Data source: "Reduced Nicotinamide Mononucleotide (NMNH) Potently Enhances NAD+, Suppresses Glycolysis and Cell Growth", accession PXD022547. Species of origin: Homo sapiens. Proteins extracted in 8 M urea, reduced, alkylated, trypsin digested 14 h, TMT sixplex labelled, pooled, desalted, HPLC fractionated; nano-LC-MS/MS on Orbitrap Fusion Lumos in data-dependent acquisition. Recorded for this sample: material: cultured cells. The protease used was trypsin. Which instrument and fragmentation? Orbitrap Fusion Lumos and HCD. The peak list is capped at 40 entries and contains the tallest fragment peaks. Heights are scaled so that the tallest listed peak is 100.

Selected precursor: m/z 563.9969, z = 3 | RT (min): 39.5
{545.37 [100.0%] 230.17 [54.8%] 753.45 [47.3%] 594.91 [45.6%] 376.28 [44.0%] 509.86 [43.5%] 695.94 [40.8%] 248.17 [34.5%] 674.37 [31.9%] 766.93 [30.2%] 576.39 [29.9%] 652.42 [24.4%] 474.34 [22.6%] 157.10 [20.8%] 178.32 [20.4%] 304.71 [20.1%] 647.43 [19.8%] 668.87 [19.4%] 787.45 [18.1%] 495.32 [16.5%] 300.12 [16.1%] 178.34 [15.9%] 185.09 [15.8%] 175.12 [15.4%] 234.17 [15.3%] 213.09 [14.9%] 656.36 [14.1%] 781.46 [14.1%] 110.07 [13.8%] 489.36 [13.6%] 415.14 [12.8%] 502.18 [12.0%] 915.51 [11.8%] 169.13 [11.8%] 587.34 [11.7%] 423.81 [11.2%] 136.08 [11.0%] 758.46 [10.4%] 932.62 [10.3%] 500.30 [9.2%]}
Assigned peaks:
mz,ion
376.28,y1
423.81,y3²⁺
474.34,y4²⁺
509.86,y5²⁺
545.37,y6²⁺
594.91,y7²⁺
652.42,y8²⁺
695.94,y9²⁺
753.45,y10²⁺
185.09,b2
300.12,b3
502.18,b5
157.10,a2
213.09,internal-PD
415.14,internal-PDSD
230.17,whole tag
Match: SPDSDVAATLK[+229.1629]K[+229.1629] (prob. 0.95)
PTMs: a TMT 6/10/11-plex tag on K11 and a TMT 6/10/11-plex tag on K12
Calculated monoisotopic mass: 1688.9714 Da
Explained intensity: 56%
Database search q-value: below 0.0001
Protein's organism: Homo sapiens